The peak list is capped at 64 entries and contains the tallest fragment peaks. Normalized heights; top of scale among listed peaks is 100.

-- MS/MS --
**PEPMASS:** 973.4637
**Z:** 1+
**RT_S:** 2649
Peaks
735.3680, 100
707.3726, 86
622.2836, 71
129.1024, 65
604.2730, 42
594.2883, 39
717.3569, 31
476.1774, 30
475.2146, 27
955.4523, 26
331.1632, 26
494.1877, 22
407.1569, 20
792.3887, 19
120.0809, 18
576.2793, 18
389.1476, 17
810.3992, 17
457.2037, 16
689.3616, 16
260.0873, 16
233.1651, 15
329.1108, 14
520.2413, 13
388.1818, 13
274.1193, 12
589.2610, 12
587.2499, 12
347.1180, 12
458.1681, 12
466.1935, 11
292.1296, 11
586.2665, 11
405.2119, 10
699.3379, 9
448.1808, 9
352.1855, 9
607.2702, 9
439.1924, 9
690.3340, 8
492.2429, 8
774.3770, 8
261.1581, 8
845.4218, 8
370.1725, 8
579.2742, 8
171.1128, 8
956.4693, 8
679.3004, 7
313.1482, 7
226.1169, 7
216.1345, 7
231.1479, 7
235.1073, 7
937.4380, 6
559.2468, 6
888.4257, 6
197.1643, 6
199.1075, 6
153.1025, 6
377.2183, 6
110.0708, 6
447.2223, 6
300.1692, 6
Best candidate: KSDGSFIGY
Reliability: 0.99
Not ruled out: none found
PTMs: none | Chemical formula: C44H64N10O15 | Calculated monoisotopic mass: 972.4553 Da | Backbone bonds with an ion: 7 of 8 | Source protein: RAC-beta serine/threonine-protein kinase (AKT2, P31751) | Protein positions: 30-38 | Protein's organism: Homo sapiens | Observed mass: 972.456 Da | Residues whose order the peaks leave open: K1-S2
Matched peaks:
- 352.19: y3
- 216.13: b2
- 331.16: b3
- 388.18: b4
- 475.21: b5
- 622.28: b6
- 735.37: b7
- 792.39: b8
- 370.17: b4-H2O
- 457.20: b5-H2O
- 604.27: b6-H2O
- 717.36: b7-H2O
- 774.38: b8-H2O
- 447.22: a5
- 594.29: a6
- 707.37: a7
- 955.45: precursor-H2O
- 260.09: SDG internal
- 274.12: GSF-H2O internal
- 292.13: GSF internal
- 347.12: SDGS internal
- 405.21: GSFI internal
- 407.16: DGSF internal
- 120.08: imm. F

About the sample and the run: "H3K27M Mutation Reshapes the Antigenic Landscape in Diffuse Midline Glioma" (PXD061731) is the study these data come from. The biological source of the sample is Homo sapiens. Recorded for this sample: strain: BT245; material: cells; genotype: H3K27M mutant (parental); health: diffuse midline glioma, H3K27-altered; treatment: untreated; medium: tumour stem medium; extract: HLA class I immunoprecipitation (W6/32). Protease treatment was omitted before the peptides were measured. Spectra were acquired by HCD fragmentation; the instrument was Orbitrap Exploris 480.